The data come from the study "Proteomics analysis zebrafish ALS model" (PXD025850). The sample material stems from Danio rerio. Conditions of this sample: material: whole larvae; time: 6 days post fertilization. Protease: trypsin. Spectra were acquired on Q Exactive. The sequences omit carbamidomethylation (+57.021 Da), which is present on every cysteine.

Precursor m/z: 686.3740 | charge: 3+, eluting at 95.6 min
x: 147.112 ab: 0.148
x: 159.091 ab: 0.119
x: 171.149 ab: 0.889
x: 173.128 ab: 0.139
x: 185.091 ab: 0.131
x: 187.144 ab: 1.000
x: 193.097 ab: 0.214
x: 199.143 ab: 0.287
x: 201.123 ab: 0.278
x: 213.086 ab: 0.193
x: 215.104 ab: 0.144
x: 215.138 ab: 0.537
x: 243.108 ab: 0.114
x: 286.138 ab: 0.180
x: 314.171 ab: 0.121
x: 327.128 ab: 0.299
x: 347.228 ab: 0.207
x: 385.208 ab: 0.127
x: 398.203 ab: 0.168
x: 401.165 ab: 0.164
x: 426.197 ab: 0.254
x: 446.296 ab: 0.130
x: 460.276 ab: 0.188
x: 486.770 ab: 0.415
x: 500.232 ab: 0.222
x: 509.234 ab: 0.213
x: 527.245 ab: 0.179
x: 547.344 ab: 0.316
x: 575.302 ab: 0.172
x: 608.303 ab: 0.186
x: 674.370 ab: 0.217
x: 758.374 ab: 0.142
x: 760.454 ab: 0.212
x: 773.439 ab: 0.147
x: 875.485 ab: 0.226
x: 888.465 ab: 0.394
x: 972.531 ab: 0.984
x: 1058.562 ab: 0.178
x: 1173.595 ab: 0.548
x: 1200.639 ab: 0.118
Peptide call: TILSNQTVDIPDNVTVSLK
Match confidence: 99%
Chemical formula: C89H153N23O32
Theoretical neutral mass: 2056.1052 Da
Intensity explained: 46%
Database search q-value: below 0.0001
Assignments: [(147.112, "y1"), (187.144, "a2"), (215.138, "b2"), (327.128, "int. PDN"), (347.228, "y3"), (426.197, "int. PDNV"), (446.296, "y4"), (486.770, "y9(2+)"), (527.245, "int. PDNVT"), (547.344, "y5"), (760.454, "y7"), (875.485, "y8"), (972.531, "y9"), (1200.639, "y11")]
Probably mixed in: VVDGLDVVDAIEK (2+), giving b2 199.143, b3 314.171, y4 460.276, y5 575.302, y6 674.370, y7 773.439, y8 888.465, y11 1173.595